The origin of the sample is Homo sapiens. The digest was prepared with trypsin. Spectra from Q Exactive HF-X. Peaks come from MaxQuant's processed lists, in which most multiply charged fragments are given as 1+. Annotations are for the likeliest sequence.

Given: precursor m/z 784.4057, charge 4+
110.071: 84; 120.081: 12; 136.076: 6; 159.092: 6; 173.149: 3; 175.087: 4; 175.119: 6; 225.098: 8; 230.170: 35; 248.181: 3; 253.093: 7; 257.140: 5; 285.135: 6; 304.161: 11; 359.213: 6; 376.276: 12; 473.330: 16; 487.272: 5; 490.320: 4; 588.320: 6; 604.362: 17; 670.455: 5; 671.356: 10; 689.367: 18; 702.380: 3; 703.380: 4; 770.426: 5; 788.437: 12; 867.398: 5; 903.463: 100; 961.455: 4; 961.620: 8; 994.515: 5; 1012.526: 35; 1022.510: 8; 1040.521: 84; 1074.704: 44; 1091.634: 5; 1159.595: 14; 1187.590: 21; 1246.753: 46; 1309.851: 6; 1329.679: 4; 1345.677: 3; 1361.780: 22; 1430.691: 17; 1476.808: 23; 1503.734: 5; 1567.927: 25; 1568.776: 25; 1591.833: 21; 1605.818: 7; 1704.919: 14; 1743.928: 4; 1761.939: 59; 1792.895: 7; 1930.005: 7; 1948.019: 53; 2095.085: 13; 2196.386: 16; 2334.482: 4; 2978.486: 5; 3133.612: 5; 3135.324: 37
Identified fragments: y1 +K[TMT6plex] at 376.276, y2 +N at 490.320, y4 +GG at 604.362, y5 +K[TMT6plex] at 961.620, y6 +L at 1074.704, y8 +GD at 1246.753, y9 +D at 1361.780, y10 +D at 1476.808, y11 +D at 1591.833, y12 +L at 1704.919, y13 +G at 1761.939, y14 +W at 1948.019, y15 +F at 2095.085, b1 +[TMT6plex]-E at 359.213, b2 +Q at 487.272, b3 +T at 588.320, b4 +T at 689.367, b5 +V at 788.437, b6 +D at 903.463, b7 +H at 1040.521, b8 +F at 1187.590, b10 +WG at 1430.691, y13-18 at 1743.928, y14-18 at 1930.005, b4-18 at 671.356, b5-18 at 770.426, b7-18 at 1022.510, a7 at 1012.526, a8 at 1159.595, int DH-28 at 225.098, int DH at 253.093, int HF-28 at 257.140, int HF at 285.135, immonium H at 110.071, immonium F at 120.081, immonium W at 159.092, whole tag at 230.170
Candidate: [TMT6plex]-EQTTVDHFWGLDDDGDLK[TMT6plex]GGNK[TMT6plex]
Probability correct: 99%
Other contenders: none
Chemical formula: C129[13C]12H215N32[15N]3O45
Theoretical neutral mass: 3133.5925 Da
Precursor mass error: +0.4 ppm
Bond coverage: 19 of 21
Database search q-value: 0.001
Source protein: SUN domain-containing protein 1 (SUN1, O94901)
Position in protein: 142-163
Stretches of unproven order: G15-D16